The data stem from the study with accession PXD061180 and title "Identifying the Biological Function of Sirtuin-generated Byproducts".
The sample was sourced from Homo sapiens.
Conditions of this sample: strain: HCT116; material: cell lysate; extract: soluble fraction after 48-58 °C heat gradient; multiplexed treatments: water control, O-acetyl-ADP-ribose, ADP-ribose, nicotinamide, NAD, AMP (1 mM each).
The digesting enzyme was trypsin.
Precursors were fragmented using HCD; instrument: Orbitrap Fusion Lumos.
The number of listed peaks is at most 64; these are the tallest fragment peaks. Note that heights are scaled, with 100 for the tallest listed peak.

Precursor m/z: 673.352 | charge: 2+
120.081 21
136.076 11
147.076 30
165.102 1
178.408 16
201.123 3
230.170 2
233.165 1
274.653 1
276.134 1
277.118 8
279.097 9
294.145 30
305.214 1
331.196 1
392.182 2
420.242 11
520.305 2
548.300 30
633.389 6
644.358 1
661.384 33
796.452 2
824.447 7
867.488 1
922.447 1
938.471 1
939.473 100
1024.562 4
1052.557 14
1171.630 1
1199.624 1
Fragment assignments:
147.076  y1
294.145  y2
420.242  b1
548.300  b2
661.384  b3
824.447  b4
939.473  b5
1052.557  b6
1199.624  b7
276.134  y2-H2O
277.118  y2-NH3
644.358  b3-NH3
922.447  b5-NH3
520.305  a2
633.389  a3
796.452  a4
1024.562  a6
1171.630  a7
279.097  internal YD
392.182  internal IYD
120.081  imm F
136.076  imm Y
305.214  cleaved tag
Ranking:
#1 [TMTpro]-DQIYDIFQ (99%)
PTMs: a TMTpro tag on the N-terminus
Formula: C56[13C]7H93N11[15N]2O19
Calculated mass: 1344.6886 Da
Cleavages seen: 7 of 7
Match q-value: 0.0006
Taxon: Homo sapiens
Cleavage: one end was not made by the enzyme